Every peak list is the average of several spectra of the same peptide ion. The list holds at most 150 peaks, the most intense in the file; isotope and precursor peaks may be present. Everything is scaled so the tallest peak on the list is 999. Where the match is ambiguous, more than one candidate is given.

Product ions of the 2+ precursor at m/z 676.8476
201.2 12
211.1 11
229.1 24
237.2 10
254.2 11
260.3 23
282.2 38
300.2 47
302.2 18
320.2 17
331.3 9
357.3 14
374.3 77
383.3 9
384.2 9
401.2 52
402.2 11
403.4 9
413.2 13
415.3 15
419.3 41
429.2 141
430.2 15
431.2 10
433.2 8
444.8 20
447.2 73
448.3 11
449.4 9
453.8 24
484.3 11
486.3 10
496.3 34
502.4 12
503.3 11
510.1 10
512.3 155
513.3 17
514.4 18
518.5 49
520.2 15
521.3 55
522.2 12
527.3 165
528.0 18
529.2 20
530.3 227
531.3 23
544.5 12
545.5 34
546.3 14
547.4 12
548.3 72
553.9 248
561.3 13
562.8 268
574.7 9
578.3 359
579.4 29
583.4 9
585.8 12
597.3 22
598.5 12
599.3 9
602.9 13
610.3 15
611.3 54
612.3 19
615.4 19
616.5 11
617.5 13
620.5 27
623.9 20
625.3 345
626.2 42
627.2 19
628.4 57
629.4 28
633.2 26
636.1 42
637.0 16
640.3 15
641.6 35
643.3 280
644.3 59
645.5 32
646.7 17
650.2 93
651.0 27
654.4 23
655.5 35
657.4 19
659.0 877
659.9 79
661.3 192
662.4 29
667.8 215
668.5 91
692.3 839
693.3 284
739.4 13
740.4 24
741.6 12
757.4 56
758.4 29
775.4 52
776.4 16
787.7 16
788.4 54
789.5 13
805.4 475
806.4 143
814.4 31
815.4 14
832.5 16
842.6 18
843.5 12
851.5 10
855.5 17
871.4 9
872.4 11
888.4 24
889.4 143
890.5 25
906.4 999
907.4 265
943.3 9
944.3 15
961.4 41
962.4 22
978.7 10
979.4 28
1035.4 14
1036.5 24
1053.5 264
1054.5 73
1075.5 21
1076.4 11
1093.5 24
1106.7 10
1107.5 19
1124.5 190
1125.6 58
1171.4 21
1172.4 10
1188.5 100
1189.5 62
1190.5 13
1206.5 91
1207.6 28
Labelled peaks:
m/z 260.3: y2 +LK
m/z 374.3: y3 +N
m/z 521.3: y4 +M(+15.99)
m/z 578.3: y5 +G
m/z 692.3: y6 +N
m/z 805.4: y7 +I
m/z 906.4: y8 +T
m/z 1053.5: y9 +F
m/z 527.3: y9^2
m/z 1124.5: y10 +A
m/z 562.8: y10^2
m/z 229.1: b2 +EV
m/z 300.2: b3 +A
m/z 447.2: b4 +F
m/z 548.3: b5 +T
m/z 661.3: b6 +I
m/z 775.4: b7 +N
m/z 979.4: b9 +GM(+15.99)
m/z 1093.5: b10 +N
m/z 1206.5: b11 +L
m/z 788.4: y7-NH3
m/z 888.4: y8-H2O
m/z 889.4: y8-NH3
m/z 1036.5: y9-NH3
m/z 553.9: y10-H2O^2
m/z 282.2: b3-H2O
m/z 429.2: b4-H2O
m/z 530.3: b5-H2O
m/z 643.3: b6-H2O
m/z 757.4: b7-H2O
m/z 814.4: b8-H2O
m/z 961.4: b9-H2O
m/z 1075.5: b10-H2O
m/z 1188.5: b11-H2O
m/z 667.8: parent-H2O^2
m/z 430.2: b4-H2O 13C
m/z 448.3: b4 13C
m/z 522.2: y4 13C
m/z 531.3: b5-H2O 13C
m/z 579.4: y5 13C
m/z 644.3: b6-H2O 13C
m/z 662.4: b6 13C
m/z 693.3: y6 13C
m/z 776.4: b7 13C
m/z 789.5: y7-NH3 13C
m/z 806.4: y7 13C
m/z 890.5: y8-NH3 13C
m/z 907.4: y8 13C
m/z 1054.5: y9 13C
m/z 1125.6: y10 13C
m/z 1207.6: b11 13C
Candidate: EVAFTINGM(+15.99)NLK
Match confidence: 0.99
Theoretical neutral mass: 1351.6806 Da
Matched intensity: 67%
Backbone bonds with an ion: 10 of 11
Protein's organism: Schizosaccharomyces pombe

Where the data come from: Taxonomy: Schizosaccharomyces pombe. Method used for fragmentation: CID. The fragment scans are low resolution (about ±0.5 m/z).